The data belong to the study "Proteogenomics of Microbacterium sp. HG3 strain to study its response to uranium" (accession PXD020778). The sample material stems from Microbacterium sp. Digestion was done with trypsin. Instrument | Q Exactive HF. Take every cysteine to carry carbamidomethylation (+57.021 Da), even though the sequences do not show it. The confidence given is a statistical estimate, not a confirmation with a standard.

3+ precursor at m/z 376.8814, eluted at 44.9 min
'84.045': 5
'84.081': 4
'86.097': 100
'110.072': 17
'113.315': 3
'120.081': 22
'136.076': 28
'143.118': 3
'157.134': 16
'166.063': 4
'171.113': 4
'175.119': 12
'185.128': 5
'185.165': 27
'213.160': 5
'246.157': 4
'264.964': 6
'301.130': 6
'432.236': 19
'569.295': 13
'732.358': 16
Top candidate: LVALYHWAR
Probability: 99%
Mass error: -1.4 ppm
Matched intensity: 86%
Neutral mass: 1127.622 Da
Order taken from the database: L1-V2, A3-L4
Assigned peaks:
| m/z | ion |
|---|---|
| 175.119 | y1 +R |
| 246.157 | y2 +A |
| 432.236 | y3 +W |
| 569.295 | y4 +H |
| 732.358 | y5 +Y |
| 213.160 | b2 +LV |
| 185.165 | a2 |
| 143.118 | int. VA-CO |
| 157.134 | int. AL-CO |
| 171.113 | int. VA |
| 185.128 | int. AL |
| 301.130 | int. YH |
| 86.097 | imm. L/I |
| 110.072 | imm. H |
| 136.076 | imm. Y |